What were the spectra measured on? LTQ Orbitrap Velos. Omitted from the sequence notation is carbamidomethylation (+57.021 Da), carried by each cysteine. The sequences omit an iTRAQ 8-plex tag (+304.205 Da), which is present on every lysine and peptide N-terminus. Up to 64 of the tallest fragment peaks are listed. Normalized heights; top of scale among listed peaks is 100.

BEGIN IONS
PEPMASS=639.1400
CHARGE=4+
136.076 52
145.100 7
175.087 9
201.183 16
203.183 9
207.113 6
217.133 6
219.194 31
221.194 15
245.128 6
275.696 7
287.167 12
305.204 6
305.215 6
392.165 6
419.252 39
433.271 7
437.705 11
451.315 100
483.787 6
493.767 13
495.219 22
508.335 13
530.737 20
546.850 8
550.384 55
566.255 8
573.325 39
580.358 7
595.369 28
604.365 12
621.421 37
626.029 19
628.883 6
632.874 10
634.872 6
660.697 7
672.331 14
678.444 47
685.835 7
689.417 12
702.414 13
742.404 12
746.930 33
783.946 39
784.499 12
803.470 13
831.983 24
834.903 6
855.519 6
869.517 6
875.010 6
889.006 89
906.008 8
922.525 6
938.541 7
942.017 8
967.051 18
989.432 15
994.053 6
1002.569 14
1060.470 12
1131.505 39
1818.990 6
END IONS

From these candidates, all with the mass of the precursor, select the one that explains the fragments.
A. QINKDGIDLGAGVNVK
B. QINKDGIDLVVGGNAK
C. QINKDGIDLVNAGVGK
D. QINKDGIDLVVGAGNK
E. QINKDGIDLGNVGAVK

The answer is QINKDGIDLGNVGAVK, option E.

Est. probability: 90%
Peak labels:
m/z 451.32: y1
m/z 550.38: y2
m/z 275.70: y2++
m/z 621.42: y3
m/z 678.44: y4
m/z 433.27: b1
m/z 546.85: b4++
m/z 604.37: b5++
m/z 632.87: b6++
m/z 689.42: b7++
m/z 746.93: b8++
m/z 803.47: b9++
m/z 831.98: b10++
m/z 889.01: b11++
m/z 938.54: b12++
m/z 967.05: b13++
m/z 1002.57: b14++
m/z 994.05: b14-NH3++
m/z 634.87: p-NH3++++
m/z 305.22: intact tag